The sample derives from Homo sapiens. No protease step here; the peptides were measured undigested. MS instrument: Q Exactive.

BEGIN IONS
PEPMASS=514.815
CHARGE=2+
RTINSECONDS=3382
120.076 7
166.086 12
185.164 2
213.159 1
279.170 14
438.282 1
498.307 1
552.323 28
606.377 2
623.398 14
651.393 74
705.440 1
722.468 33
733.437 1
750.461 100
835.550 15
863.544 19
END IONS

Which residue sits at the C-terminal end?
Residue: phenylalanine (F).

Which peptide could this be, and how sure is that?
RPALNVVIF, 99%

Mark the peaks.
750.46 b(7) | 651.39 b(6) | 722.47 a(7) | 552.32 b(5) | 863.54 b(8) | 835.55 a(8) | 623.40 a(6) | 279.17 y(2) | 166.09 y(1) | 185.16 internal VI-CO | 213.16 internal VI | 733.44 b(7)-NH3 | 438.28 b(4)